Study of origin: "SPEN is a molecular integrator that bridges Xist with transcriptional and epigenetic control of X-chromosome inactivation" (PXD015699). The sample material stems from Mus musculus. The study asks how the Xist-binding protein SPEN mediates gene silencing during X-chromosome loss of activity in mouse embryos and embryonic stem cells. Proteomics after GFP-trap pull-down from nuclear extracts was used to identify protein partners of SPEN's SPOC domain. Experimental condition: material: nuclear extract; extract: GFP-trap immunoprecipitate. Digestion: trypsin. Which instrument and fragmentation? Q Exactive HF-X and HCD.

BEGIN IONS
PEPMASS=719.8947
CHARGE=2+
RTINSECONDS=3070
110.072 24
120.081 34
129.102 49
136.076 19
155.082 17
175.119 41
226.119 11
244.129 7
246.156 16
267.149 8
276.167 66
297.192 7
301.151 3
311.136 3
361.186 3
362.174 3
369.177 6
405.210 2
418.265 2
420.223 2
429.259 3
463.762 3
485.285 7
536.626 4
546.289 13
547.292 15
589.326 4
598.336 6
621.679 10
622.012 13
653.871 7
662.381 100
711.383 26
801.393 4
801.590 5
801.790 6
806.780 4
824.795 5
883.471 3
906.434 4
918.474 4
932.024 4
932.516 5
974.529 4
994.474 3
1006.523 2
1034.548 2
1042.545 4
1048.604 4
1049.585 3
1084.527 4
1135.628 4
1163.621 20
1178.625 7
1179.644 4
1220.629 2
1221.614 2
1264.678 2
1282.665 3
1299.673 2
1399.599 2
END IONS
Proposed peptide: DKGFGFIRLETR
Match probability: 95%
Modified residues: none
Elemental formula: C65H103N19O18
Monoisotopic mass: 1437.7728 Da
Mass error: +1.4 ppm
Bond coverage: 6 of 11
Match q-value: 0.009
Protein: Non-POU domain-containing octamer-binding protein (Nono, Q99K48)
Protein's organism: Mus musculus
Order not shown by the fragments: F4-L9
Fragment annotation:
175.119  y1
276.167  y2
405.210  y3
598.336  y10++
662.381  y11++
244.129  b2
301.151  b3
1163.621  b10
1264.678  b11
1178.625  y10-NH3
589.326  y10-H2O++
653.871  y11-NH3++
226.119  b2-H2O
1135.628  a10
711.383  p-NH3++
120.081  imm F